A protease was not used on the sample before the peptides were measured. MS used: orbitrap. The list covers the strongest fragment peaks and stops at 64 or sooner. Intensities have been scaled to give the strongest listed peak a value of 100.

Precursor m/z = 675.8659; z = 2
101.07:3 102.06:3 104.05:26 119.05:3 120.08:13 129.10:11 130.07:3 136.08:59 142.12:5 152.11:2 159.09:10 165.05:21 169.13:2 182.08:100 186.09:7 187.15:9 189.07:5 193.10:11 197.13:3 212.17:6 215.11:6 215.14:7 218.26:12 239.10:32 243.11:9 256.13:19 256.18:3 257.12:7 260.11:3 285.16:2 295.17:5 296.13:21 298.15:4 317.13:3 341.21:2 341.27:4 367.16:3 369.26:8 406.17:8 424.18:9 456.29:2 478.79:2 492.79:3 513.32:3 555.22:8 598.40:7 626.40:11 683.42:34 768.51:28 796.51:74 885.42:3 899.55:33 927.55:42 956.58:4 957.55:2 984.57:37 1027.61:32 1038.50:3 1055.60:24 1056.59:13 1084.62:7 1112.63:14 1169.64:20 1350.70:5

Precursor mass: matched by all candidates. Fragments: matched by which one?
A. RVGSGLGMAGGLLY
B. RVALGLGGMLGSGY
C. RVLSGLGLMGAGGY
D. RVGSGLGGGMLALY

C
b and y ion matches: 4 for A, 5 for B, 19 for C and 4 for D.

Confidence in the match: 99%
What each peak is: 104.05 [M immonium], 136.08 [Y immonium], 182.08 [y1], 186.09 [internal-GAG], 189.07 [internal-MG], 239.10 [y2], 243.11 [internal-GAGG], 256.18 [b2], 260.11 [internal-MGA], 296.13 [y3], 317.13 [internal-MGAG], 341.27 [a3], 367.16 [y4], 369.26 [b3], 424.18 [y5], 456.29 [b4], 492.79 [b10 2+], 513.32 [b5], 555.22 [y6], 598.40 [a6], 626.40 [b6], 683.42 [b7], 768.51 [a8], 796.51 [b8], 899.55 [a9], 927.55 [b9], 984.57 [b10], 1027.61 [a11], 1055.60 [b11], 1112.63 [b12], 1169.64 [b13]